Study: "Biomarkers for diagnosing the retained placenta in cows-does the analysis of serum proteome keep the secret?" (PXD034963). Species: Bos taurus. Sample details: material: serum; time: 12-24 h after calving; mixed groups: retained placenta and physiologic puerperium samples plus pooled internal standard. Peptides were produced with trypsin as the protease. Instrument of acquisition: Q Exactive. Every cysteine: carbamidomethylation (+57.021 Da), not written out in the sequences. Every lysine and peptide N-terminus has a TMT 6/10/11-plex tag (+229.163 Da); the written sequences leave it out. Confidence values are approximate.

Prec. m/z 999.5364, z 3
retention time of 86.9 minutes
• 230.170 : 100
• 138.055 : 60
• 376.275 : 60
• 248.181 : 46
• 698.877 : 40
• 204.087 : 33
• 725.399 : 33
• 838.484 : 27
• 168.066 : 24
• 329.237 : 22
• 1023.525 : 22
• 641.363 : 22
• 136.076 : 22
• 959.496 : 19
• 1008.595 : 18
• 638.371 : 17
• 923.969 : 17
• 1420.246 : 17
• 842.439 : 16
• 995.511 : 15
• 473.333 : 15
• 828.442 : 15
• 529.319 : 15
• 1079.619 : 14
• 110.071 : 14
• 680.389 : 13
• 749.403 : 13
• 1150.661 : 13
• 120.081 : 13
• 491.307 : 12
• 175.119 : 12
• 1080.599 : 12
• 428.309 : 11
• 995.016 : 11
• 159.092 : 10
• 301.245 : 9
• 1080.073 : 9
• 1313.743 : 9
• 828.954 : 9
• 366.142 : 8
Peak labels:
y1 376.275
y2 491.307
y3 638.371
y4 725.399
y5 838.484
y7 1008.595
y8 1079.619
y9 1150.661
y10 1313.743
b1 329.237
b2 428.309
b4 680.389
b7^2+ 641.363
b8^2+ 698.877
b9^2+ 749.403
b10^2+ 842.439
b11^2+ 923.969
b12^2+ 959.496
b13^2+ 995.016
b14^2+ 1023.525
b15^2+ 1080.073
a1 301.245
immonium H 110.071
immonium F 120.081
immonium Y 136.076
immonium W 159.092
tag ion 230.170
b13^2+ iso1 995.511
Proposed peptides: {"VVHDKEDDTWYAAGILSFDK": 0.99}
Modifications: only the fixed ones; Elemental formula: C129[13C]12H213N28[15N]3O40; Calculated mass: 2995.5900 Da; Precursor error: -0.9 ppm; Protein match: Haptoglobin (HP, Q2TBU0); Location: 355-374; Observed mass: 2995.587 Da